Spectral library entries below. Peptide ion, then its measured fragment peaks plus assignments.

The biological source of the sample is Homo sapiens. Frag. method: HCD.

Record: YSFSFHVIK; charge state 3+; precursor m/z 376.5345
(110.072 : 0.078) <imm(H)>|(119.050 : 0.129)|(120.081 : 0.323) <imm(F)>
(129.102 : 0.075) <y1-H2O>|(130.087 : 0.086) <y1-NH3>|(136.076 : 1.000) <imm(Y)>
(147.044 : 0.042)|(147.113 : 0.132) <y1>|(162.092 : 0.056)
(178.086 : 0.092)|(207.113 : 0.646) <SF-CO internal>|(209.139 : 0.040) <HV-CO internal>
(223.108 : 0.138) <a2>|(235.108 : 0.095) <SF internal>|(237.135 : 0.060) <HV internal>
(251.103 : 0.030) <b2>|(260.197 : 0.058) <y2>|(284.010 : 0.061)
(285.134 : 0.050) <FH internal>|(288.007 : 0.032)|(289.005 : 0.032)
(290.005 : 0.031)|(313.024 : 0.032)|(339.226 : 0.032)
(354.156 : 0.042) <SFH-H2O internal>|(358.069 : 0.117)|(359.266 : 0.053) <y3>
(360.066 : 0.095)|(365.716 : 0.051) <y6^2>|(372.167 : 0.214) <SFH internal>
(384.203 : 0.052) <FHV internal>|(439.250 : 0.053) <y7^2>|(471.236 : 0.186) <SFHV internal>
(482.765 : 0.033) <y8^2>|(496.325 : 0.088) <y4>|(584.319 : 0.071)
(618.301 : 0.031)|(643.392 : 0.088) <y5>|(705.337 : 0.036)
(730.424 : 0.338) <y6>
Chance of being right: 99%